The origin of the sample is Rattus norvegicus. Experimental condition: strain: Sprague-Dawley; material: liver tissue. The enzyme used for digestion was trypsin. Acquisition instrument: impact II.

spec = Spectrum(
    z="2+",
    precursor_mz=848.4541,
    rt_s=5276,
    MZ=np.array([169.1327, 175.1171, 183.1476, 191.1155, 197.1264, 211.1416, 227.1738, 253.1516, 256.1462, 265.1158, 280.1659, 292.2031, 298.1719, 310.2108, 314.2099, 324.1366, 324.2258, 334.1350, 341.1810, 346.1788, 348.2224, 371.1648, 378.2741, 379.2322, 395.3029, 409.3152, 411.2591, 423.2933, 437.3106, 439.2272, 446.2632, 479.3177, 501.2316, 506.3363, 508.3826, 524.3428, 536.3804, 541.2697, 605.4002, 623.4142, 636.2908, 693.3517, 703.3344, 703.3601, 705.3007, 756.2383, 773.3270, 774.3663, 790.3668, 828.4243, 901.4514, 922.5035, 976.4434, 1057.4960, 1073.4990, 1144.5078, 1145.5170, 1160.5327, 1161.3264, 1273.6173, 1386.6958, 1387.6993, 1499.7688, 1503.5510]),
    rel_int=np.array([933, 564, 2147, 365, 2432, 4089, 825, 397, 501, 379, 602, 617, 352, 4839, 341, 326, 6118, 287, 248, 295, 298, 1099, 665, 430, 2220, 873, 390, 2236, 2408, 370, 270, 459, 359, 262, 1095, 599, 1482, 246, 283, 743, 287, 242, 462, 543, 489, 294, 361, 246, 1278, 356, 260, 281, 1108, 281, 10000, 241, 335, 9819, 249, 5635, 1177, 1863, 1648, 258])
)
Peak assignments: 175.1171 y1 +R | 439.2272 y3 +TY | 703.3344 y5 +YT | 790.3668 y6 +S | 976.4434 y7 +W | 1073.4990 y8 +P | 1160.5327 y9 +S | 1273.6173 y10 +L | 1386.6958 y11 +L | 1499.7688 y12 +L | 197.1264 b2 +VP | 310.2108 b3 +L | 423.2933 b4 +L | 536.3804 b5 +L | 623.4142 b6 +S | 292.2031 b3-H2O | 605.4002 b6-H2O | 169.1327 a2 | 508.3826 a5 | 183.1476 int PL-CO | 211.1416 int PL | 227.1738 int LL | 265.1158 int YT | 280.1659 int LSP-H2O | 298.1719 int LSP | 324.2258 int PLL | 411.2591 int LLSP | 437.3106 int PLLL | 524.3428 int PLLLS | 1387.6993 y11 M+1
Proposed sequence: VPLLLSPWSYTTYR, almost certain, 99%
Mods: none
Matched intensity: 82%
Observed mass: 1694.894 Da
Termini: one end was not made by the enzyme
Order not fixed by the main ion series: V1-P2, Y10-T11, T12-Y13